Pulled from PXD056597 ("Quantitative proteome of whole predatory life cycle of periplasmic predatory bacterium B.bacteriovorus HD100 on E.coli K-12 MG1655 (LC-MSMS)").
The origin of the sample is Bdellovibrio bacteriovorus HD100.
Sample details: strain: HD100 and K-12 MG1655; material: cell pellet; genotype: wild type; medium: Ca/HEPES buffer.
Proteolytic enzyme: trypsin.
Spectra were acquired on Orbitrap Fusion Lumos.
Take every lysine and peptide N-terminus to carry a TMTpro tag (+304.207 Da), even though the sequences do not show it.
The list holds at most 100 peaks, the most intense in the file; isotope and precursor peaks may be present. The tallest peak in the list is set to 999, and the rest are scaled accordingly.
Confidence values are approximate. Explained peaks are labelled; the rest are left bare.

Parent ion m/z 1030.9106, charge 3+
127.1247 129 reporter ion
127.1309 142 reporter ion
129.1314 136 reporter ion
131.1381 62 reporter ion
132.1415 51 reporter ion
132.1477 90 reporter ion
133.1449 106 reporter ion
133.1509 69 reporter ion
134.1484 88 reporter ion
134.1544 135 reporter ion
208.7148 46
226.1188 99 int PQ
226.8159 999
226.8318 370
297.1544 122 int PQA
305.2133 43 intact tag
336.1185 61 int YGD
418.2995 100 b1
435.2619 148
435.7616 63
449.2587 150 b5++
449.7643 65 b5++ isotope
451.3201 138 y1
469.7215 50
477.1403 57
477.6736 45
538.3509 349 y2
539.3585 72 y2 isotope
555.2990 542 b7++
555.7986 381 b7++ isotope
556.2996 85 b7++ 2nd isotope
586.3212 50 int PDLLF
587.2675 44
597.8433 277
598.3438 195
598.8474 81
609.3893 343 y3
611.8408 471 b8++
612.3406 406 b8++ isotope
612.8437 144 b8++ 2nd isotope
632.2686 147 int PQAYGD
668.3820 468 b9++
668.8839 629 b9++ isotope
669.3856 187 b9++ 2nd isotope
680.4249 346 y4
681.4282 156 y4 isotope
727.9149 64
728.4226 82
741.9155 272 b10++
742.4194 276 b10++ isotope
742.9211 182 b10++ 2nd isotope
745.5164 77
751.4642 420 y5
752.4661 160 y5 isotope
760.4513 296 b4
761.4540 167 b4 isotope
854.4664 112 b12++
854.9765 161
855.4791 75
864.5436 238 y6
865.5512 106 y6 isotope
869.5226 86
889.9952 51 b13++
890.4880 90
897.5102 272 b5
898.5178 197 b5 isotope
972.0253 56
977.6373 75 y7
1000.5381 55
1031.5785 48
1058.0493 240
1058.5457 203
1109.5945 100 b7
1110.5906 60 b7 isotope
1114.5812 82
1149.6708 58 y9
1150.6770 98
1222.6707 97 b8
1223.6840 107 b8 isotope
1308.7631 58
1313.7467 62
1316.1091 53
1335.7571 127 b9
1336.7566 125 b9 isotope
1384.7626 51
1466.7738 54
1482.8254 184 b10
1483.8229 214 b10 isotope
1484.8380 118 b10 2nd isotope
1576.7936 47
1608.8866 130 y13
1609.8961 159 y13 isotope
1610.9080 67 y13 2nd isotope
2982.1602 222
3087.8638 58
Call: LLNDHPDLLFPQAYGDIIAAASK (99%)
Modified residues: only the fixed ones | Precursor mass error: +1.7 ppm | Cleavages seen: 17 of 22 | Protein match: Soluble lytic murein transglycosylase (Bd1285, Q6MNH0)